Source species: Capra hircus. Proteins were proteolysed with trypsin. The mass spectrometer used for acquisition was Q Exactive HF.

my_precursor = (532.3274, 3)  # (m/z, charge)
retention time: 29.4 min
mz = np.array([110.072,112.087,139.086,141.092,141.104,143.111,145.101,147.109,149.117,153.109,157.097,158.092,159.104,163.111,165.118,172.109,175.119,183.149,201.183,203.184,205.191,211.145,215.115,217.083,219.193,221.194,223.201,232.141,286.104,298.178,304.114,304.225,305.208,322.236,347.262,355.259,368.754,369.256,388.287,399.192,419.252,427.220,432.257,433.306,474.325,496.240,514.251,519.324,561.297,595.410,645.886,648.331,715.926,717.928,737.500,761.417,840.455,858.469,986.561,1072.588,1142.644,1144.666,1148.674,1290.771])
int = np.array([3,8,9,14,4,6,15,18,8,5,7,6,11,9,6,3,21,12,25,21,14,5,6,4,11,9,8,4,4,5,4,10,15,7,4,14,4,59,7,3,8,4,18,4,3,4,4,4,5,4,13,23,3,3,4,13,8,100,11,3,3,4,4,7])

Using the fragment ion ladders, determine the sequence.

The precursor ion at m/z 532.3274 carries charge 3+, so its neutral mass is 1593.960 Da.

y ladder (C-terminus first), start = water + proton (19.018):
y1 175.119: +156.101 = R
y2 232.141: +57.022 = G
y4 432.257: +200.116 = a gap (could be L/I + S, or T + V, in either order)
y5 561.297: +129.040 = E
y6 648.331: +87.034 = S
y7 761.417: +113.086 = L/I
y8 858.469: +97.052 = P
From the last y ion to the intact peptide (MH+): 736.50 = K(+304.21) with the terminal +304.21

Result: (itraq8)-K(itraq8)PLSE<200.116>GR, incomplete where a mass is shown. L stands for leucine or isoleucine, which have the same mass.

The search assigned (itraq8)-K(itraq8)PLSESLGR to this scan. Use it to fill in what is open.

SL accounts for the 200.116 gap (calc. 200.116).
The whole peptide comes to 1593.966 Da, against 1593.960 measured.

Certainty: 0.99
Peak labels: 112.087 -> Imm-R-NH3, 158.092 -> y1-NH3, 175.119 -> y1, 183.149 -> int. PL-CO, 211.145 -> int. PL, 215.115 -> y2-NH3, 217.083 -> int. SE, 232.141 -> y2, 286.104 -> int. SES-H2O, 298.178 -> int. PLS, 304.114 -> int. SES, 369.256 -> b1 2+, 427.220 -> int. PLSE, 432.257 -> y4, 474.325 -> b3 2+, 514.251 -> int. PLSES, 561.297 -> y5, 648.331 -> y6, 737.500 -> b1, 761.417 -> y7, 840.455 -> y8-H2O, 858.469 -> y8